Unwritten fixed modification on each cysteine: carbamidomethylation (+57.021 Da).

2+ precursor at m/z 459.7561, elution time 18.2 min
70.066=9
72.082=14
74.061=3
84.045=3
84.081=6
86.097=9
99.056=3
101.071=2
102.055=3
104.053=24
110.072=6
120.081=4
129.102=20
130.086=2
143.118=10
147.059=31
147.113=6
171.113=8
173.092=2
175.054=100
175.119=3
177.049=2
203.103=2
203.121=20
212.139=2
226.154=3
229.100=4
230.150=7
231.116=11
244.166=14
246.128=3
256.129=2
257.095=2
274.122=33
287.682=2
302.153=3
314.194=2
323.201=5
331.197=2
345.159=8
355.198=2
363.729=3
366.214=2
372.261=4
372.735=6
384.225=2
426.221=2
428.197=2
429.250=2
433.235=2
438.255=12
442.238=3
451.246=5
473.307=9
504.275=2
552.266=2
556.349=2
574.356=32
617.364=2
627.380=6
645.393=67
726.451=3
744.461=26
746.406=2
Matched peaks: 70.066 is Imm-P, 72.082 is Imm-V, 74.061 is Imm-T, 84.081 is Imm-K-NH3, 104.053 is Imm-M, 129.102 is y1-H2O, 130.086 is y1-NH3, 143.118 is int(VA-CO), 147.059 is a1, 147.113 is y1, 171.113 is int(VA), 173.092 is int(AT), 175.054 is b1, 203.103 is int(TT), 212.139 is int(TK-H2O), 226.154 is y2-H2O, 230.150 is int(TK), 244.166 is y2, 246.128 is a2, 274.122 is b2, 287.682 is y5++, 314.194 is y6-H2O++, 323.201 is y6++, 331.197 is int(TTK), 345.159 is b3, 363.729 is y7-H2O++, 372.261 is y3, 372.735 is y7++, 428.197 is b4-H2O, 451.246 is parent-NH3++, 473.307 is y4, 556.349 is y5-H2O, 574.356 is y5, 627.380 is y6-H2O, 645.393 is y6, 726.451 is y7-H2O, 744.461 is y7
ID: [Carbamyl]-MVATTKPK, 99%
Modifications: carbamylation on the N-terminus; Chemical formula: C39H71N11O12S; Theoretical neutral mass: 917.5004 Da; Precursor mass error: -3.0 ppm; From protein: Nucleolar and coiled-body phosphoprotein 1 (NOLC1, Q14978); Location: 441-448; Measured neutral mass: 917.498 Da; Stretches of unproven order: none

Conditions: The sample was sourced from Homo sapiens. Conditions of this sample: strain: U2OS; treatment: hydroxyurea; time: 24 h; extract: His10-SUMO-2 conjugate purification (denaturing). The protein sample was treated with trypsin for digestion. For these spectra the fragmentation method was HCD.